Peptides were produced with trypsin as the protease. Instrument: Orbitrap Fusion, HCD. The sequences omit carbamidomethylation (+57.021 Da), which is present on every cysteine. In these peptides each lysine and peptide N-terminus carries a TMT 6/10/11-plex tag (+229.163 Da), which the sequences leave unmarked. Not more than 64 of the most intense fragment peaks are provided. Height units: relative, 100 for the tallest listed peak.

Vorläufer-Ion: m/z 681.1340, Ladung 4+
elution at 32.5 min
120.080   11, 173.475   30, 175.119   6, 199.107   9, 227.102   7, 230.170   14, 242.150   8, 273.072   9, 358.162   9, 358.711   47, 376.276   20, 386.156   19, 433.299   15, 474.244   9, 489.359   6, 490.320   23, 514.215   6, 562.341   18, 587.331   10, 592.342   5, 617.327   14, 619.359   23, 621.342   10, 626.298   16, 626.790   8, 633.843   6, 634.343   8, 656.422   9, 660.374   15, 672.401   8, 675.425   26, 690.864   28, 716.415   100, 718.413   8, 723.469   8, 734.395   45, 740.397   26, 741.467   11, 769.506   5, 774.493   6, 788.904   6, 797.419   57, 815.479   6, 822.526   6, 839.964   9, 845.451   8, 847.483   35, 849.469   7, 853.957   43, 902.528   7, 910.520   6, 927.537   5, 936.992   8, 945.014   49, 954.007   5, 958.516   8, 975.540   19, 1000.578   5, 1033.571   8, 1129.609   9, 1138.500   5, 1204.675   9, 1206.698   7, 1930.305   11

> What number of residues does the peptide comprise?
It has 20 residues.

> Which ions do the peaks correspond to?
199.107	int PE-CO
227.102	int PE
230.170	cleaved tag
358.711	y4++
376.276	y1
490.320	y2
619.359	y3
633.843	b9++
634.343	b9++ iso1
656.422	b4
690.864	b10++
716.415	y4
740.397	b11++
769.506	b5
788.904	b12-NH3++
797.419	b12++
815.479	y5
845.451	b13-NH3++
853.957	b13++
902.528	y6
945.014	b15-H2O++
954.007	b15++
1000.578	b7
1129.609	b8

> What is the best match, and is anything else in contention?
LIEALCAEHNVNLISVPENK (99%)

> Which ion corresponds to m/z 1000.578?
The signal at m/z 1000.578 corresponds to b7, namely the first 7 residues (LIEALCA), charge 1+.

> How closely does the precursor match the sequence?
+4.8 ppm, based on a calculated m/z of 681.1307.